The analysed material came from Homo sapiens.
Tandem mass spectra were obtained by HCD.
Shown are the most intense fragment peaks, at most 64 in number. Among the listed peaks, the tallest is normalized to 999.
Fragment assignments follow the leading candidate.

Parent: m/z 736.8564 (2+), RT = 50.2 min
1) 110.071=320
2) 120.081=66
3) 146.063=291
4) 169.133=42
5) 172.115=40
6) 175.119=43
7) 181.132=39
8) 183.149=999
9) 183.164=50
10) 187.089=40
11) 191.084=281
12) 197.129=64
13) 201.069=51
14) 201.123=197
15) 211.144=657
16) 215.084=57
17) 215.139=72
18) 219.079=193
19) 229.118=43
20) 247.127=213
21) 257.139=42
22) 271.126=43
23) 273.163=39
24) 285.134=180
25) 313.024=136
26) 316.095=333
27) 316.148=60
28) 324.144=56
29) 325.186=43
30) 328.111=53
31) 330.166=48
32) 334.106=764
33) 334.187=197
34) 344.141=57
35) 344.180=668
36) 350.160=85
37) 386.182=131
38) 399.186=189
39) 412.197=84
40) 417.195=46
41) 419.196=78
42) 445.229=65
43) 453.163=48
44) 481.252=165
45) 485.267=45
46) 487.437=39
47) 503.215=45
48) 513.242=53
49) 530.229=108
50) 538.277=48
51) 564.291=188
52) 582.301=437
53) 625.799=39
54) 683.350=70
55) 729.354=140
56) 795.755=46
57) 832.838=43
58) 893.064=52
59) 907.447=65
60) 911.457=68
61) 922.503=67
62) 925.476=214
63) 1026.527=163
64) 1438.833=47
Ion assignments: 247.13 y2 +LD | 344.18 y3 +P | 445.23 y4 +T | 729.35 y6 +HF | 925.48 y8 +PV | 1026.53 y9 +T | 219.08 b2 +MS | 334.11 b3 +D | 229.12 y2-H2O | 201.07 b2-H2O | 316.10 b3-H2O | 530.23 b5-H2O | 191.08 a2 | 316.15 internal-SDL | 330.17 internal-DLT | 334.19 internal-PVH | 386.18 internal-HFT | 417.20 internal-SDLT | 481.25 internal-PVHF | 582.30 internal-PVHFT | 110.07 imm(H) | 120.08 imm(F)
Top hit: MSDLTPVHFTPLD
Estimated probability: 0.99
Formula: C66H101N15O21S | Calculated monoisotopic mass: 1471.7017 Da | Backbone bonds with an ion: 8 of 12 | Source protein: Nitric oxide synthase-interacting protein (NOSIP, Q9Y314) | Taxon: Homo sapiens | Neutral mass: 1471.698 Da